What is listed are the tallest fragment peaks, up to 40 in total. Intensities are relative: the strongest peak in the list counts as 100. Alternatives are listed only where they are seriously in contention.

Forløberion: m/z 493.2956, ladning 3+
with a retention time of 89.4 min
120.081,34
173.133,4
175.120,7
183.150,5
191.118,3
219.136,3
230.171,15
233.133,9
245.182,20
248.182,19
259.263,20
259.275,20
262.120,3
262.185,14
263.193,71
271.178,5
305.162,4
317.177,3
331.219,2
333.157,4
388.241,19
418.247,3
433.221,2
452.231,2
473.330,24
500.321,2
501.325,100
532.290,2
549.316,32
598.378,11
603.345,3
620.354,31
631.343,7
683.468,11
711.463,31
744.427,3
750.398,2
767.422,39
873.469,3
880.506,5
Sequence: [TMT6plex]-TGIPIFAGGFIR
ID confidence: 99%
Mods: a TMT 6/10/11-plex tag on the N-terminus
Intensity explained: 64%
Bond coverage: 8 of 11
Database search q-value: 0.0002
Protein match: Glycerol uptake operon antiterminator regulatory protein (glpP, P30300)
Location: 146-157
Observed mass: 1476.865 Da
Fragment annotation: imm(F) at 120.081; y1 at 175.120; intact tag at 230.171; int. GGF at 262.120; y2-NH3 at 271.178; b1 at 331.219; int. FAGG at 333.157; b2 at 388.241; y3-NH3 at 418.247; a3 at 473.330; b3 at 501.325; y5-NH3 at 532.290; y5 at 549.316; b4 at 598.378; y6 at 620.354; a5 at 683.468; b5 at 711.463; y7-NH3 at 750.398; y7 at 767.422; y8 at 880.506

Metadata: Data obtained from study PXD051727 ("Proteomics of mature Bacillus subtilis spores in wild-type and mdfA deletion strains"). The analysed material came from Bacillus subtilis PY79. Recorded for this sample: strain: PY79; material: mature spores; extract: high pH reversed-phase peptide fraction; fraction: 8. Digestion protease: trypsin. For these measurements the instrument was Orbitrap Fusion.